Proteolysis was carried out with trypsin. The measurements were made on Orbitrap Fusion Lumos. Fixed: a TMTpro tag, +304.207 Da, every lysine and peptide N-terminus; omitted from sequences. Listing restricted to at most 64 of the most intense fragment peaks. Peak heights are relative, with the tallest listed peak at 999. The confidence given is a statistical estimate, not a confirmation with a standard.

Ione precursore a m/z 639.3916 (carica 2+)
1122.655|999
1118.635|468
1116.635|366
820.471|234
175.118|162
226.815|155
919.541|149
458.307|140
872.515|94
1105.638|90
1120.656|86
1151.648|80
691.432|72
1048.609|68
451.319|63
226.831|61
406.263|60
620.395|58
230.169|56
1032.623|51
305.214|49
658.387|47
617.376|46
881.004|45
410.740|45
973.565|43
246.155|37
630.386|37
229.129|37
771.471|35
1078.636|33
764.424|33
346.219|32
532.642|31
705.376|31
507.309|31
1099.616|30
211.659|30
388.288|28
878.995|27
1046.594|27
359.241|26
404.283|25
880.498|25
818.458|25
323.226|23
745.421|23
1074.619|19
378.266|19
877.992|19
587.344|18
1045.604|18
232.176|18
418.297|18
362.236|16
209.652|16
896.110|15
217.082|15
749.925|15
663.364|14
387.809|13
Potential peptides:
1. TTLAEVIAR [99%]
Molecular formula: C50[13C]7H101N13[15N]2O17
Precursor mass error: +0.9 ppm
Share of listed intensity explained: 29%
Cleavages seen: 8 of 8
Precursor neutral mass: 1276.769 Da
Residues the ladder does not order: none
Interpreted peaks:
* 175.118 = y1
* 229.129 = y2-NH3
* 246.155 = y2
* 305.214 = tag ion
* 359.241 = y3
* 378.266 = a1
* 406.263 = b1
* 458.307 = y4
* 507.309 = b2
* 587.344 = y5
* 620.395 = b3
* 630.386 = p-H2O^2
* 658.387 = y6
* 691.432 = b4
* 771.471 = y7
* 820.471 = b5
* 872.515 = y8
* 919.541 = b6
* 1032.623 = b7